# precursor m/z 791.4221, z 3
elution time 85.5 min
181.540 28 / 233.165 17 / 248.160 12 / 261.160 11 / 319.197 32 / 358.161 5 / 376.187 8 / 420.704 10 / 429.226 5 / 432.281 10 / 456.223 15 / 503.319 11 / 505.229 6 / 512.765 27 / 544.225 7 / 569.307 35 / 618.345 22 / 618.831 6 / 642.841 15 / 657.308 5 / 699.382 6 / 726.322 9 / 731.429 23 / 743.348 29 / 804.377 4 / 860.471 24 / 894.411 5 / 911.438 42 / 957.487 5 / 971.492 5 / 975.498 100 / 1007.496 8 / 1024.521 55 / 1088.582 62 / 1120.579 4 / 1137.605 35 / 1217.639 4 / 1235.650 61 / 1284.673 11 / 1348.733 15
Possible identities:
1) VGEIHVKTLEEILLERAS[Phospho]QK | 0.50
Peak identities:
456.223,y7++
512.765,y8++
569.307,y9++
894.411,y7-NH3
911.438,y7
1007.496,y8-NH3
1024.521,y8
1120.579,y9-NH3
1137.605,y9

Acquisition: The sample material stems from Homo sapiens. Experimental condition: treatment: in situ SDA crosslinking with UV; fraction: SEC fraction 5. enzyme=trypsin. The data come from Orbitrap Eclipse.